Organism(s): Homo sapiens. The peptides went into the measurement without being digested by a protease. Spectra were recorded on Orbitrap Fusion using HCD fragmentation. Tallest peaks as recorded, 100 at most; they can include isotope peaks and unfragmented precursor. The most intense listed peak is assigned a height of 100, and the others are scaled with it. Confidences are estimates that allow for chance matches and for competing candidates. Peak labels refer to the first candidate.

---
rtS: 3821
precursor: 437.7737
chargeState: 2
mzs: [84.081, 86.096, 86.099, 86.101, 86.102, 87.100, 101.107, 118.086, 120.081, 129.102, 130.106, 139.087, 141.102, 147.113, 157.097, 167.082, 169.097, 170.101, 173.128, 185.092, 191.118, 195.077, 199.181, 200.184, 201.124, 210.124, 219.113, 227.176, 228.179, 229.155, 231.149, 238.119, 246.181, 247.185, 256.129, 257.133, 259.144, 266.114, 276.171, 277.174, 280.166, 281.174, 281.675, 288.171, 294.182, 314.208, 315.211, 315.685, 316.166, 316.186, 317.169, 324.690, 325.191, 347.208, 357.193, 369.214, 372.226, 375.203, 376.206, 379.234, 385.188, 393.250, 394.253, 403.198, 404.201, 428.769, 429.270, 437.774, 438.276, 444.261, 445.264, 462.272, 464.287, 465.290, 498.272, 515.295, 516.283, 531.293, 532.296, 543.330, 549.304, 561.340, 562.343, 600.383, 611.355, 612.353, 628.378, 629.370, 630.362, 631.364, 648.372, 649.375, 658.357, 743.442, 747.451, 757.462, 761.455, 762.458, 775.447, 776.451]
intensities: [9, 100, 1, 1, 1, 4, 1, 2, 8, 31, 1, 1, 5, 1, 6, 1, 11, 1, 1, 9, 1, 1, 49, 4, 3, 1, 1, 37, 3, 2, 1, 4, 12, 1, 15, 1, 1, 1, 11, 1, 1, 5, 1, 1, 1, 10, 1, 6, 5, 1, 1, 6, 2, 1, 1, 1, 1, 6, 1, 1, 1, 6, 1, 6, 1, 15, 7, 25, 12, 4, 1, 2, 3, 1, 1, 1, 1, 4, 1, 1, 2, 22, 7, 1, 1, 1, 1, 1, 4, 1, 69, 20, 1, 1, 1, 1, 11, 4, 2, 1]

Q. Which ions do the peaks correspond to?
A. y1 +V 118.086, y2 +K 246.181, y3 +F 393.250, y4 +A 464.287, y5 +P 561.340, y5^2+ 281.174, y6 +S 648.372, y6^2+ 324.690, y7 +L 761.455, b2 +IL 227.176, b3 +S 314.208, b6 +PAF 629.370, b7 +K 757.462, b7^2+ 379.234, y2-NH3 229.155, y6-H2O 630.362, y6-H2O^2+ 315.685, y7-H2O 743.442, y7-H2O^2+ 372.226, b6-H2O 611.355, a2 199.181, p-H2O^2+ 428.769, p^2+ 437.774, PA-CO internal 141.102, SP-CO internal 157.097, SP-H2O internal 167.082, PA internal 169.097, LS-CO internal 173.128, SP internal 185.092, AF-CO internal 191.118, LS internal 201.124, AF internal 219.113, SPA-H2O internal 238.119, SPA internal 256.129, FK internal 276.171, PAF internal 316.166, AFK internal 347.208, LSPA internal 369.214, SPAF internal 403.198, PAFK internal 444.261, Imm-K-NH3 84.081, Imm-L/I 86.096, Imm-K 101.107, Imm-F 120.081, PA internal isotope 170.101, a2 isotope 200.184, b2 isotope 228.179, y2 isotope 247.185, SPA internal isotope 257.133, FK internal isotope 277.174, y5^2+ isotope 281.675, b3 isotope 315.211, y6-H2O^2+ isotope 316.186, PAF internal isotope 317.169, y6^2+ isotope 325.191, y3 isotope 394.253, SPAF internal isotope 404.201, p-H2O^2+ isotope 429.270, p^2+ isotope 438.276, PAFK internal isotope 445.264, y4 isotope 465.290, y5 isotope 562.343, y6-H2O isotope 631.364, y6 isotope 649.375, y7 isotope 762.458

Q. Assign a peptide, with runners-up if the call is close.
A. ILSPAFKV 99%

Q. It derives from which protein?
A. Heat shock 70 kDa protein 4L (HSPA4L, O95757), residues 382 to 389 (shared; other genes: 2).

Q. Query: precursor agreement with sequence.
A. m/z calculated: 437.7735. Resulting error: +0.5 ppm.

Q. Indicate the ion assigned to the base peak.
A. Peak m/z 86.096 -> Imm-L/I: the immonium ion of leucine or isoleucine.

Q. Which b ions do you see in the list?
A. b2, b3, b6 and b7.